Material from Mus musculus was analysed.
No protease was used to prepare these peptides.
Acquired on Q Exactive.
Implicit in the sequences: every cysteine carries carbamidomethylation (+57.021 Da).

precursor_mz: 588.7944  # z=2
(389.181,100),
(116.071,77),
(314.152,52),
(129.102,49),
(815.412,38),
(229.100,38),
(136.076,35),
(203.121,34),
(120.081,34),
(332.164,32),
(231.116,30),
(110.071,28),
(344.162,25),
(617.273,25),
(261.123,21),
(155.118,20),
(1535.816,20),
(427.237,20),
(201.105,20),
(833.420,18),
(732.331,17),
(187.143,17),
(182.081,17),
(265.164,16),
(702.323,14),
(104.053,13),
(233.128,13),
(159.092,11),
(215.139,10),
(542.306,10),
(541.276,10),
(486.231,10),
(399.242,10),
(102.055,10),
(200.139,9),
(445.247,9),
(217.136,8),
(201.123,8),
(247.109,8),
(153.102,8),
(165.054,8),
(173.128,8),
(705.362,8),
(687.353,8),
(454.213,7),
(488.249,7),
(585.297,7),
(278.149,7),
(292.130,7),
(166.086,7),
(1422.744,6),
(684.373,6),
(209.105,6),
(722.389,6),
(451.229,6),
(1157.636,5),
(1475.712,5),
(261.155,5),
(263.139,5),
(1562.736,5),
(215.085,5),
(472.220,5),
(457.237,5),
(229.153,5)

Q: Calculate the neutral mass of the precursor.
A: First m/z − 1.00728, then × 2: 1175.574 Da.

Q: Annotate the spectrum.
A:
116.071  y1 +P
247.109  y2 +M
344.162  y3 +P
472.220  y4 +Q
732.331  y6 +PY
231.116  b2 +VM
332.164  b3 +T
445.247  b4 +I
542.306  b5 +P
705.362  b6 +Y
833.420  b7 +Q
229.100  y2-H2O
454.213  y4-H2O
314.152  b3-H2O
427.237  b4-H2O
687.353  b6-H2O
815.412  b7-H2O
203.121  a2
187.143  internal-TI-CO
215.139  internal-TI
233.128  internal-PY-CO
261.123  internal-PY
292.130  internal-YQ
389.181  internal-PYQ
486.231  internal-PYQP
617.273  internal-PYQPM
104.053  imm(M)
136.076  imm(Y)

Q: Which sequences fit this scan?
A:
1. VMTIPYQPMP: 0.99